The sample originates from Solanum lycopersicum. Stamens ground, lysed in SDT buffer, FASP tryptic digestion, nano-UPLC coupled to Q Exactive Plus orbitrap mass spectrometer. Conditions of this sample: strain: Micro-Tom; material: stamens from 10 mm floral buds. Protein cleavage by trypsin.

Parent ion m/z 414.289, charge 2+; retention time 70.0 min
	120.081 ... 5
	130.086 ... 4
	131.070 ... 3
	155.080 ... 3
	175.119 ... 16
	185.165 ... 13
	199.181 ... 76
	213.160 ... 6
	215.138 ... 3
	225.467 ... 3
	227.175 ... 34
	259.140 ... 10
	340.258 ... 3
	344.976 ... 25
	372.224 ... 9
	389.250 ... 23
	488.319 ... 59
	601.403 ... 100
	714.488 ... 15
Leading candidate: LLIVLTR (50%); else LILVLTR (50%)
Leucine and isoleucine cannot be told apart here.
Measured neutral mass: 826.563 Da
Assignments under the best match: 175.119 [y1], 389.250 [y3], 488.319 [y4], 601.403 [y5], 714.488 [y6], 227.175 [b2], 340.258 [b3], 259.140 [y2-NH3], 372.224 [y3-NH3], 199.181 [a2], 185.165 [IV-CO internal], 213.160 [IV internal], 215.138 [LT internal]